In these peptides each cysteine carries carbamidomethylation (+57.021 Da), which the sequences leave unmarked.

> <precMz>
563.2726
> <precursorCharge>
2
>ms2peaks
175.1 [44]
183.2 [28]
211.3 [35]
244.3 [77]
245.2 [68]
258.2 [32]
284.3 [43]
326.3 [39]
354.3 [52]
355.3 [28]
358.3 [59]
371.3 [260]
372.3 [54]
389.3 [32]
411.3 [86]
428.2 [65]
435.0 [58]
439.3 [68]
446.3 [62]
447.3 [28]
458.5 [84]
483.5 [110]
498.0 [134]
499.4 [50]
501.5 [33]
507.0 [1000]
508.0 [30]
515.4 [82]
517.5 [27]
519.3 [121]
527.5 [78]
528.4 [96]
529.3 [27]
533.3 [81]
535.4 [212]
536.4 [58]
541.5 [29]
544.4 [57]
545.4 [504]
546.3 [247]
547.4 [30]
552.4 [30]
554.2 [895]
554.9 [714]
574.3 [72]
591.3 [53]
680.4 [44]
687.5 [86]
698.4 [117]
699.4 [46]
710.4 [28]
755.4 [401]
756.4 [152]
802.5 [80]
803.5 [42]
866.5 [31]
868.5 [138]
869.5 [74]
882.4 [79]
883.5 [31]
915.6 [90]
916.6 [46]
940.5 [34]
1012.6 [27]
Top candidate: CPLGYYQPK (confident, 99%)
PTMs: only the fixed ones
Formula: C52H76N12O14S
Calculated monoisotopic mass: 1124.5325 Da
Precursor error: -1.6 ppm
Matched intensity: 39%
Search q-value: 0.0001
Neutral mass: 1124.531 Da
Peak annotations:
* 244.3 = y2
* 258.2 = b2
* 354.3 = y3-H2O
* 371.3 = b3
* 372.3 = y3
* 428.2 = b4
* 483.5 = y8++
* 535.4 = y4
* 536.4 = y4 isotope
* 554.2 = prec-H2O++
* 591.3 = b5
* 680.4 = y5-H2O
* 698.4 = y5
* 699.4 = y5 isotope
* 755.4 = y6
* 756.4 = y6 isotope
* 868.5 = y7
* 869.5 = y7 isotope
* 882.4 = b7
* 883.5 = b7 isotope

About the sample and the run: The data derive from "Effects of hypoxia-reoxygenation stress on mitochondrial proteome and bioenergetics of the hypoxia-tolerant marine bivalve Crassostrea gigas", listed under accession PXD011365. The sample is from Magallana gigas. Digest: trypsin. Fragments were measured at unit resolution, so match them within 0.5 m/z.